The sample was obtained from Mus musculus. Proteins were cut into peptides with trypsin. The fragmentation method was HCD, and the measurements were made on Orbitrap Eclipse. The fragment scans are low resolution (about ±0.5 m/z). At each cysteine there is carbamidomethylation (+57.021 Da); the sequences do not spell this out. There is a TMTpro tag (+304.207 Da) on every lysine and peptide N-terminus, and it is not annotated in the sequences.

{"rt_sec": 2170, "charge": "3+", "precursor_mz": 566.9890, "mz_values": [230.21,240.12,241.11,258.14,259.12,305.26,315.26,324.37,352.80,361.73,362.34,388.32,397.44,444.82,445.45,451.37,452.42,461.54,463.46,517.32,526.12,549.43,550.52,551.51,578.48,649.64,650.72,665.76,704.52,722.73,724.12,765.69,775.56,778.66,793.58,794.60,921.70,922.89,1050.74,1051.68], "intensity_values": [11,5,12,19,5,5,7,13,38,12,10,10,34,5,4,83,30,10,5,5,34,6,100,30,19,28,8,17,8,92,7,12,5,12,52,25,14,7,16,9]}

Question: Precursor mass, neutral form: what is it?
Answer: (m/z − 1.00728) × 3 = 1697.945 Da.

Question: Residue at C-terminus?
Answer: It is lysine (K).

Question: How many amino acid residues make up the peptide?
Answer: 11 residues long.

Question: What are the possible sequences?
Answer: GTDSGAQEVVK (prob. 0.99)

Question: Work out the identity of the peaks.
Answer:
m/z 352.80: b5-H2O++
m/z 361.73: b5++
m/z 362.34: b1
m/z 388.32: b6-H2O++
m/z 397.44: b6++
m/z 451.37: y1
m/z 452.42: y1 13C
m/z 461.54: b7++
m/z 463.46: b2
m/z 526.12: b8++
m/z 550.52: y2
m/z 551.51: y2 13C
m/z 578.48: b3
m/z 649.64: y3
m/z 650.72: y3 13C
m/z 665.76: b4
m/z 704.52: b5-H2O
m/z 722.73: b5
m/z 775.56: b6-H2O
m/z 778.66: y4
m/z 793.58: b6
m/z 794.60: b6 13C
m/z 921.70: b7
m/z 922.89: b7 13C
m/z 1050.74: b8
m/z 1051.68: b8 13C

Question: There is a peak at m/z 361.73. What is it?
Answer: The ion at m/z 361.73 is b5++, corresponding to the first 5 residues (GTDSG), charge 2+.

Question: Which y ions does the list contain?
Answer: y1, y2, y3 and y4.

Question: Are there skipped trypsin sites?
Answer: None present.

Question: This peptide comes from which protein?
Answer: Brefeldin A-inhibited guanine nucleotide-exchange protein 2 (Arfgef2, A2A5R2), residues 287 to 297.